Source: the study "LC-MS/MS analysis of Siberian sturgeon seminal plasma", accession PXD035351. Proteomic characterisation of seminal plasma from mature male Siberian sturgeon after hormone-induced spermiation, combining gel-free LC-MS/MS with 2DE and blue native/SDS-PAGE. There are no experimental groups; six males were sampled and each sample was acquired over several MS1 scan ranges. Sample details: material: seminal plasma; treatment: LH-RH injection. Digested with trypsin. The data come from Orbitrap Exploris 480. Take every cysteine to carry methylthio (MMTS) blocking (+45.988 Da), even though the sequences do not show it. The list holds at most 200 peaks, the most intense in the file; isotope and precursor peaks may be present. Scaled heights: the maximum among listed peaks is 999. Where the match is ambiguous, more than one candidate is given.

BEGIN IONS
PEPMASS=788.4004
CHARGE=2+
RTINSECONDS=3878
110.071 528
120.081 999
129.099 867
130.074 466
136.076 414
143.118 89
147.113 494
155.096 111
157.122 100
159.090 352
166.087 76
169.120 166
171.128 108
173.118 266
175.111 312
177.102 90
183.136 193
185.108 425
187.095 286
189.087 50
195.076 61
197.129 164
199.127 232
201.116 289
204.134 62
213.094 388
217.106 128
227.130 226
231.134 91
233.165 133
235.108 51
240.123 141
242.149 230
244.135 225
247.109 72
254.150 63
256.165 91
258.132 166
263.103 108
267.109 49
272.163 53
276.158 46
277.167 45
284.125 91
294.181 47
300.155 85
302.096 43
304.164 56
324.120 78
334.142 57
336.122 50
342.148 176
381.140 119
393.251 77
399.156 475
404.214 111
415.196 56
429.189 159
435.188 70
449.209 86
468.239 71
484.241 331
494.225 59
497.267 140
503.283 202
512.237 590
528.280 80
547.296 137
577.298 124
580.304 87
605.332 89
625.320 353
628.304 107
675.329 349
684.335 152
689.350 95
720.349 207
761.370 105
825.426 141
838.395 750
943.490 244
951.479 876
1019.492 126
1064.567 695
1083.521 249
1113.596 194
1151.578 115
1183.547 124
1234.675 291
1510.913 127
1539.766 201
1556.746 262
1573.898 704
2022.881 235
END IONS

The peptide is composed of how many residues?
14 residues long.

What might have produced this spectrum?
* DPEGLIIYGDVQEK, 99%

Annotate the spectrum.
imm Y 136.076, y1 147.113, b2-H2O 195.076, y2 276.158, internal PEG 284.125, internal EGL 300.155, b3-H2O 324.120, internal YGD 336.122, b4-H2O 381.140, b4 399.156, y3 404.214, internal YGDV 435.188, a5 484.241, b5-H2O 494.225, y4 503.283, b5 512.237, b6 625.320, y6 675.329, y7 838.395, y8 951.479, y9 1064.567, y11 1234.675

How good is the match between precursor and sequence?
The m/z calculates to 788.3987, so the error is +2.2 ppm.

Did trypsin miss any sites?
No missed cleavages.

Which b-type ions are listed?
b4, b5 and b6.